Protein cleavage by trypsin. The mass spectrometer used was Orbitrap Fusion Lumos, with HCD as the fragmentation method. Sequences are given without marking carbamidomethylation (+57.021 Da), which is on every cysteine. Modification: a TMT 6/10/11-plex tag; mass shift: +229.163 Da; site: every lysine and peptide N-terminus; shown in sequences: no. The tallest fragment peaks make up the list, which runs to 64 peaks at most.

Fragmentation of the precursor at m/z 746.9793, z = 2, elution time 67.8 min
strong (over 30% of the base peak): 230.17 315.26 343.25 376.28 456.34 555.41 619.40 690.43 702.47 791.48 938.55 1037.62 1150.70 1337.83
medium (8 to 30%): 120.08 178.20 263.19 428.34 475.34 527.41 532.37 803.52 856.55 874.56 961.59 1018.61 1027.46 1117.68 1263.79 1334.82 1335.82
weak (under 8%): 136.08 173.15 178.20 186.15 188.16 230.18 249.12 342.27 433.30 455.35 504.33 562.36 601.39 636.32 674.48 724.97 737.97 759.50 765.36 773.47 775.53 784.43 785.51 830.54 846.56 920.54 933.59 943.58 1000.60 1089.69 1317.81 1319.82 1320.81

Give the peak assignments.
376.28 is y1+, 475.34 is y2+, 532.37 is y3+, 619.40 is y4+, 690.43 is y5+, 791.48 is y6+, 938.55 is y7+, 1037.62 is y8+, 1150.70 is y9+, 343.25 is b1+, 456.34 is b2+, 555.41 is b3+, 702.47 is b4+, 803.52 is b5+, 874.56 is b6+, 961.59 is b7+, 1018.61 is b8+, 1117.68 is b9+, 601.39 is y4-H2O+, 773.47 is y6-H2O+, 920.54 is y7-H2O+, 785.51 is b5-H2O+, 856.55 is b6-H2O+, 943.58 is b7-H2O+, 1000.60 is b8-H2O+, 315.26 is a1+, 428.34 is a2+, 527.41 is a3+, 674.48 is a4+, 775.53 is a5+, 846.56 is a6+, 933.59 is a7+, 1089.69 is a9+, 737.97 is parent-H2O++, 249.12 is FT internal, 120.08 is immonium F, 230.17 is intact tag

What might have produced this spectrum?
LLVFTASGVK
Estimated confidence: confident, 99%

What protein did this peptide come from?
Bifunctional polynucleotide phosphatase/kinase (Pnkp, Q9JLV6), residues 152 to 161.

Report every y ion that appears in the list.
y1, y2, y3, y4, y5, y6, y7, y8 and y9.